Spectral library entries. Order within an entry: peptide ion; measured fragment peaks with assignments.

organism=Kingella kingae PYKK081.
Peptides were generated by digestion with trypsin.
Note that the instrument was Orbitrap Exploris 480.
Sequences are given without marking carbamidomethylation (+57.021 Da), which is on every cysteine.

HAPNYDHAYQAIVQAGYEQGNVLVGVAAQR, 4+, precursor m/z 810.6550
129.066;4 internal AG
129.102;5
136.076;29 immonium Y
175.119;6 y1
181.109;14 a2
193.097;6
197.129;4
200.103;5 internal QA
209.103;31 b2
228.135;6 internal VQ
228.309;6
228.340;16
240.099;4
374.215;4 y3
418.179;10 b7++
445.253;13 y4
453.696;8 b8++
535.226;6 b9++
544.319;5 y5
601.342;53 y6
698.292;8 b6
700.413;40 y7
740.856;16 b13++
813.496;51 y8
823.478;4
840.405;6 b15++
912.566;6 y9
1026.583;4
1060.453;11
1069.469;4
1083.629;17 y11
1173.542;7
1197.509;37 b10
1211.697;7 y12
1268.545;100 b11
1353.634;13 a12
1381.627;55 b12
1480.689;4 b13
1608.762;15 b14
1736.820;15 b16
Confidence: 0.99

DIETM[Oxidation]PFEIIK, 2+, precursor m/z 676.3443
120.081;4 immonium F
129.103;8 y1-H2O
130.087;8 y1-NH3
133.065;7
136.075;5
147.113;20 y1
171.379;3
178.990;3
201.123;100 a2
201.146;6
214.053;3
228.328;67
229.118;27 b2
260.197;6 y2
333.062;4
342.115;12
345.215;4
358.164;8 b3
373.283;8 y3
374.171;22 internal PFE
378.238;3
441.198;6 b4-H2O
487.256;18 internal PFEI
600.343;4 internal PFEII
641.171;4
733.284;5
746.445;59 y6
829.481;4 y7-CH4SO
893.482;6 y7
903.443;8
930.534;9 y8-CH4SO
931.523;4
994.527;7 y8
1059.574;10 y9-CH4SO
1060.556;4
1087.547;4
Confidence: 0.99

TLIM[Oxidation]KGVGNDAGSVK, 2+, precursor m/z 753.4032
129.102;44 y1-H2O
130.087;11 y1-NH3
141.103;9
147.113;21 y1
159.113;29 internal SV-CO
180.102;11
187.108;25 internal SV
187.144;52 a2
201.124;7
212.139;8
215.139;63 b2
228.304;11
228.335;46
243.096;20
261.127;18 internal IM[Oxidation]
276.137;20 internal M[Oxidation]K
300.116;50
316.152;26
328.224;20 b3
345.214;18
358.176;7
390.235;8 y4
401.162;8
440.175;8
461.275;20 y5
475.263;9 b4
511.214;13
557.799;12 y12-CH4SO++
558.292;8 y6-H2O
589.793;22 y12++
614.339;14
747.363;46 y8
846.429;17 y9
903.453;100 y10
1031.548;54 y11
1114.589;27 y12-CH4SO
1178.594;26 y12
1227.677;7 y13-CH4SO
1291.659;40 y13
1441.805;57
Confidence: 0.99

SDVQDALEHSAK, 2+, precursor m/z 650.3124
129.102;22 y1-H2O
130.066;15
136.077;10
147.113;18 y1
159.092;23
159.113;8
187.145;17
199.106;12
203.066;19 b2
228.329;100
248.161;15
273.574;8
303.146;30
320.171;12
345.212;38
359.023;10
429.092;9
442.242;14 y4
471.700;27
491.234;11 y9-NH3++
540.660;8
566.158;9
571.281;8 y5
608.900;8
629.370;16
633.305;14
684.363;15 y6
870.439;36 y8
981.469;17 y9-NH3
998.501;13 y9
1125.140;11
1159.886;9
1270.540;45
1298.547;52
Confidence: 0.99

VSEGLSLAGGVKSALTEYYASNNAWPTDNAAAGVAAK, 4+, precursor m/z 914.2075
129.102;3 y1-H2O
130.066;2
132.081;2
136.076;5 immonium Y
147.113;2 y1
159.077;2 internal SA
159.092;40 immonium W
171.113;2 internal GL
187.108;3 b2
218.151;2 y2
228.308;3
228.341;6
229.094;2 internal NN
274.104;2 internal SEG
289.187;3 y3
387.168;4
445.277;5 y5
458.194;4
499.214;2 internal PTDNA
516.315;5 y6
555.284;2 b6-H2O
587.351;6 y7
621.264;2
658.386;3 y8
757.412;2 b8
772.437;4 y9
868.415;2
887.453;4 y10
940.449;2
970.509;2 b11
988.504;6 y11
1067.555;2 y12-H2O
1068.542;5 y12-NH3
1085.559;100 y12
1256.694;2 b14
1271.639;11 y13
1599.860;5 b17
1762.939;2 b18
1897.924;4
2383.194;9 b24
Confidence: 0.99